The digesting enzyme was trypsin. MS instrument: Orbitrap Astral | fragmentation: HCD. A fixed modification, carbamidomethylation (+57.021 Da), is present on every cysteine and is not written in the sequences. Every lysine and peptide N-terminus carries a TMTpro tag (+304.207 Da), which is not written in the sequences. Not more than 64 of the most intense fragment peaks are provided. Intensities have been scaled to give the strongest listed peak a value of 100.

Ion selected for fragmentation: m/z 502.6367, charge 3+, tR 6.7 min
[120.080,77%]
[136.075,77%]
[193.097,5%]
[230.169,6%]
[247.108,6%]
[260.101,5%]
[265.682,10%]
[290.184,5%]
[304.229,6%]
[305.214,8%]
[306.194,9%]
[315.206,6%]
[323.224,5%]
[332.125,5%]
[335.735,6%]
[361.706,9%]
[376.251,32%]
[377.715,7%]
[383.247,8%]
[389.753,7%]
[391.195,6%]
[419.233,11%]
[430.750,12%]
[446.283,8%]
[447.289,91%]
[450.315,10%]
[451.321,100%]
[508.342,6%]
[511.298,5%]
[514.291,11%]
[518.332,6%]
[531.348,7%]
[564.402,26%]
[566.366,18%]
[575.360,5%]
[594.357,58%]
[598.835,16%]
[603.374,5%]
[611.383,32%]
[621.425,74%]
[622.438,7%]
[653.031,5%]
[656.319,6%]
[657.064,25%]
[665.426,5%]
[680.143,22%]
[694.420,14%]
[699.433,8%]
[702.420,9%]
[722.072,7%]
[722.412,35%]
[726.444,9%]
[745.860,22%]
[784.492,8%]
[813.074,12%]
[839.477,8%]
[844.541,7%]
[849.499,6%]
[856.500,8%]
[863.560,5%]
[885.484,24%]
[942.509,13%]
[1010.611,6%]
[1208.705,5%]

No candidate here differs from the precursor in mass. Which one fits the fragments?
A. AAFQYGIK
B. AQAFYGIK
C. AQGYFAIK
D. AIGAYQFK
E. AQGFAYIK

Candidate A, AAFQYGIK. Matches (b and y ions) = 10 for A, 8 for B, 4 for C, 3 for D and 4 for E.

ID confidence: 99%
Matched peaks: y1 +K 451.32 | y2 +I 564.40 | y3 +G 621.43 | y4 +Y 784.49 | b1 +A 376.25 | b2 +A 447.29 | b3 +F 594.36 | b4 +Q 722.41 | b5 +Y 885.48 | b6 +G 942.51 | a3 566.37 | a4 694.42 | immonium F 120.08 | immonium Y 136.08 | intact tag 305.21